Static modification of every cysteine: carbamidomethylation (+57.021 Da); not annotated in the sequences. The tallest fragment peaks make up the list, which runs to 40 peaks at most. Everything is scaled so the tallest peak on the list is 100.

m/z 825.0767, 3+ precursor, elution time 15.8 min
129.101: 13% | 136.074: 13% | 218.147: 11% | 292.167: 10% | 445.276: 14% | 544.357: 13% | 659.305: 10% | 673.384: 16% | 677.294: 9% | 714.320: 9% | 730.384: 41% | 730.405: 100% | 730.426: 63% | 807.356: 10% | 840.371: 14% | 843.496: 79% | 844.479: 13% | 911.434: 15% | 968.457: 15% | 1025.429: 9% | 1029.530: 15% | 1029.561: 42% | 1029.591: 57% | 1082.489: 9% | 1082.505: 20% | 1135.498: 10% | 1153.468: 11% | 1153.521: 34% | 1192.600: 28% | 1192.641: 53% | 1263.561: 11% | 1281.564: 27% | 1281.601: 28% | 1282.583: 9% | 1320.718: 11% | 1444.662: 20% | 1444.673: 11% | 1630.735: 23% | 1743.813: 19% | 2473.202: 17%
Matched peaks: 218.15 is y2 +AK, 445.28 is y4 +NL, 673.38 is y6 +EV, 730.41 is y7 +G, 843.50 is y8 +L, 1029.56 is y9 +W, 1192.64 is y10 +Y, 1320.72 is y11 +Q, 292.17 is b2 +KY, 911.43 is b8, 968.46 is b9 +G, 1082.49 is b10 +N, 1153.52 is b11 +A, 1281.60 is b12 +Q, 1444.66 is b13 +Y, 1630.74 is b14 +W, 1743.81 is b15 +L, 659.31 is b6-H2O, 1135.50 is b11-H2O, 1263.56 is b12-H2O, 714.32 is b13-NH3++, 807.36 is b14-NH3++, 136.07 is imm(Y)
Putative IDs:
- KYPNSSYAGNAQYWLGEVNLAK, 0.99
Elemental formula: C113H165N29O34 | Calculated mass: 2472.2074 Da | Precursor mass error: +0.4 ppm | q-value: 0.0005 | Protein match: Cell division coordinator CpoB (cpoB, Q4ZWK4) | Location: 157-178 | Taxon: Pseudomonas syringae | Order taken from the database: K1-Y2, P3-A8, E17-V18, N19-L20, A21-K22

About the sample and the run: Material from Pseudomonas syringae was analysed. Culture supernatants concentrated (3 kDa), acetone precipitated, solubilized in urea/thiourea/CHAPS, trypsin digested; micro-LC C18, TripleTOF 5600+, DDA and DIA (SWATH) label-free. Sample details: material: culture supernatant (secretome); medium: hrp-inducing minimal medium (HIM). The protein sample was treated with trypsin for digestion. Mass spectrometer used: TripleTOF 5600.